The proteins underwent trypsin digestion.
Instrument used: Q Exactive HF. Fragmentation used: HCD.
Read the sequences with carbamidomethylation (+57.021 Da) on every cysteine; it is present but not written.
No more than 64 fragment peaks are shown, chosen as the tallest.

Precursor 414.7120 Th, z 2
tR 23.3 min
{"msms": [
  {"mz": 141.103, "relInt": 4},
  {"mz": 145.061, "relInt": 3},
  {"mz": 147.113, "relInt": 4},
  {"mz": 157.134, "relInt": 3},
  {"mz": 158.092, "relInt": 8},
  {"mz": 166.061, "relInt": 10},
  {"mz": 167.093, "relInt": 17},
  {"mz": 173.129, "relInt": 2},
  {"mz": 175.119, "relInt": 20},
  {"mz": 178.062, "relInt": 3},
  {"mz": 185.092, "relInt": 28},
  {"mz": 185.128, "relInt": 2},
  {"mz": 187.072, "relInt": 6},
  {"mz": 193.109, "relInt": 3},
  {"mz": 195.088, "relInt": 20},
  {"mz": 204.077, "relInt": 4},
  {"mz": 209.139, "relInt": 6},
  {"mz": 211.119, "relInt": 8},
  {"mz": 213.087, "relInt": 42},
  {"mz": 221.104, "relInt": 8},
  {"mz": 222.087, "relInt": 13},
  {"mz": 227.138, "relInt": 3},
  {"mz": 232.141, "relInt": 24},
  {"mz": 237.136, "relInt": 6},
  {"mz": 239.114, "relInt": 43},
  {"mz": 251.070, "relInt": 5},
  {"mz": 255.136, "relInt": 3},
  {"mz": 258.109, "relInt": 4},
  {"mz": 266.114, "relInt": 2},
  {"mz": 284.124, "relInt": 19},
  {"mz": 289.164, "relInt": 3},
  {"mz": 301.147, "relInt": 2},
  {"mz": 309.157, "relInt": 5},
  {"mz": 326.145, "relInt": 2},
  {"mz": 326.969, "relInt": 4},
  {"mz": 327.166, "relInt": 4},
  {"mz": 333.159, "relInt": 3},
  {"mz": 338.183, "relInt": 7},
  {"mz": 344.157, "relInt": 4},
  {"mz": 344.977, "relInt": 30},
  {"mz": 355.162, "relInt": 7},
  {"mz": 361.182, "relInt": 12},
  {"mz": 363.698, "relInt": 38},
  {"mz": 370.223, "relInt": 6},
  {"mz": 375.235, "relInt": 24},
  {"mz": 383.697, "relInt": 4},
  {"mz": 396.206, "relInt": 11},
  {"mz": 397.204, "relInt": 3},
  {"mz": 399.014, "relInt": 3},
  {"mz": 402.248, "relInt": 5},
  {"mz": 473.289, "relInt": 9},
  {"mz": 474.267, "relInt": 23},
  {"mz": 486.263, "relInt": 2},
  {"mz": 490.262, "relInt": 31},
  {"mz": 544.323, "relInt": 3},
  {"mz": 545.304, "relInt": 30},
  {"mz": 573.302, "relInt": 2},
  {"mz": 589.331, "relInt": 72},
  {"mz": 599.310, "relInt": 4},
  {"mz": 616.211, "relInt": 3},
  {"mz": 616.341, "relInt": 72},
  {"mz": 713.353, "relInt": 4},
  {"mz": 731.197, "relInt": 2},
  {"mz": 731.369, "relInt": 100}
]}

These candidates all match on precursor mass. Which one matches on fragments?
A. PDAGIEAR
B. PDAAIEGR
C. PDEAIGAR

Pick B, PDAAIEGR.

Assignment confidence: 99%
Annotated peaks:
mz,ion
175.119,y1
232.141,y2
361.182,y3
474.267,y4
545.304,y5
616.341,y6
731.369,y7
213.087,b2
284.124,b3
355.162,b4
158.092,y1-NH3
344.157,y3-NH3
599.310,y6-NH3
713.353,y7-H2O
266.114,b3-H2O
185.092,a2
327.166,a4
157.134,AI-CO internal
185.128,AI internal
187.072,DA internal
258.109,DAA internal